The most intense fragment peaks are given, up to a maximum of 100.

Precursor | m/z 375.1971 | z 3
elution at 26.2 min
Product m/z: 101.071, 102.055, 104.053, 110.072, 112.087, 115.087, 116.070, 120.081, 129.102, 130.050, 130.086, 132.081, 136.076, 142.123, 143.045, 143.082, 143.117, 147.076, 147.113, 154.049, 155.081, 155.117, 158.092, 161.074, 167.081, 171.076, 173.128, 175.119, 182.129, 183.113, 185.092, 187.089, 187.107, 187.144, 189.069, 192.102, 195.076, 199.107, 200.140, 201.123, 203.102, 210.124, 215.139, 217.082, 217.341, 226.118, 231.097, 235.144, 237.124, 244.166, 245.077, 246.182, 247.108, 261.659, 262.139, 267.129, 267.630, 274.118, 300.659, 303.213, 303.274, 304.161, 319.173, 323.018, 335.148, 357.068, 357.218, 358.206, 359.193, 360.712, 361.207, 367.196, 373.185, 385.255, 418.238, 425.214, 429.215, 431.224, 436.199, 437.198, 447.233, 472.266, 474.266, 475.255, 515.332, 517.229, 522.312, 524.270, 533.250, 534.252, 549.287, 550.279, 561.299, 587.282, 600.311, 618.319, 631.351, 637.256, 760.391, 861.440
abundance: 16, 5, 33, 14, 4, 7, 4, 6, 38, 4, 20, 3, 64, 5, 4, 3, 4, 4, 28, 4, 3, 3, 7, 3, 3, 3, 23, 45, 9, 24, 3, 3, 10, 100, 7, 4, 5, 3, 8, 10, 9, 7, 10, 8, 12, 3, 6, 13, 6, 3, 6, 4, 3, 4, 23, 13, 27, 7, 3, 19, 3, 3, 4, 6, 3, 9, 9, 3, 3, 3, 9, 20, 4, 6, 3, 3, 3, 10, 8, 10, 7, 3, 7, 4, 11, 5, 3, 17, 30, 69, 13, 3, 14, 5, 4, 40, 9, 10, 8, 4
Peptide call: VYTENVDKR
Confidence: 99%
Modifications: none; Theoretical neutral mass: 1122.5669 Da; Precursor mass error: +2.3 ppm; Share of listed intensity explained: 17%; Protein: Extended synaptotagmin-2 (ESYT2, A0FGR8); Position in protein: 254-262; Taxon: Homo sapiens; Residues whose order the peaks leave open: V1-Y2, N5-V6
Peak labels:
y1: 175.12
y2: 303.21
y3: 418.24
y5: 631.35
y6: 760.39
y7: 861.44
y7 2+: 431.22
y1-NH3: 158.09
a2: 235.14
immonium E: 102.06
immonium R-NH3: 112.09
immonium Y: 136.08

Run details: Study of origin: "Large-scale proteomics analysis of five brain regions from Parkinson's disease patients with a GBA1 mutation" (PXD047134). The sample comes from Homo sapiens. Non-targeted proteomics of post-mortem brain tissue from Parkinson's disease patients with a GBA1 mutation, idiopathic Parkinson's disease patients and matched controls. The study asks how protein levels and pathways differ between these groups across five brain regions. Digestion enzyme: trypsin. Instrument: Q Exactive HF; fragmentation: HCD.